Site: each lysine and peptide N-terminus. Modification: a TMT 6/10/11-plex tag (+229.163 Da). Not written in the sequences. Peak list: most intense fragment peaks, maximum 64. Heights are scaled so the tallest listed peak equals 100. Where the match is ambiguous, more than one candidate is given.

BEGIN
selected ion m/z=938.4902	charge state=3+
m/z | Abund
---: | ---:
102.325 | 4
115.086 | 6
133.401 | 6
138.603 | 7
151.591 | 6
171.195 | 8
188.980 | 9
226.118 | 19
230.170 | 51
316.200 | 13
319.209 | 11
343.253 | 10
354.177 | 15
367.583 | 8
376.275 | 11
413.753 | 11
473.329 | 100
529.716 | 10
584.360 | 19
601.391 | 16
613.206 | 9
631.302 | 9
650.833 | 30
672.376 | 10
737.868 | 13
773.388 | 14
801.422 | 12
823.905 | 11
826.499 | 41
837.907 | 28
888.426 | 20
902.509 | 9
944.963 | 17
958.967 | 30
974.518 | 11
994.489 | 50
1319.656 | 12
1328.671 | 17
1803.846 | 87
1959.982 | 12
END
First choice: LAEEEVREDSSAEELAPQQPK (prob. 99%)
Modified residues: only the fixed ones
Elemental formula: C114[13C]8H199N29[15N]2O44
Calculated monoisotopic mass: 2812.4496 Da
Precursor error: -0.3 ppm
Explained intensity: 73%
Protein: Transport and Golgi organization protein 1 homolog (MIA3, A0A8C0YZV3)
Position in protein: 675-695
Organism: Canis lupus
Precursor neutral mass: 2812.449 Da
Order not shown by the fragments: A2-E4, V6-D9, P17-Q18
Fragment ions: 473.329 -> y2, 1803.846 -> b14, 230.170 -> tag ion, 994.489 -> b16++, 826.499 -> y5, 958.967 -> b15++, 650.833 -> b9++, 837.907 -> b13++, 584.360 -> y3-NH3, 226.118 -> internal-PQ, 601.391 -> y3, 354.177 -> internal-PQQ, 773.388 -> b12++, 737.868 -> b11++, 801.422 -> b5, 376.275 -> y1, 413.753 -> y5++, 672.376 -> b4, 343.253 -> b1

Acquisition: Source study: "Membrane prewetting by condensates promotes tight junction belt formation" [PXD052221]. Taxonomy: Canis lupus familiaris. APEX2 biotin-phenol labelling, SP3 digestion with trypsin, TMT10plex labelling, high-pH fractionation into 6 fractions, nanoLC on Orbitrap Fusion Lumos, data-dependent acquisition. Sample conditions: strain: MDCK-II. Proteolysis: trypsin. Instrument for these spectra: Orbitrap Fusion Lumos.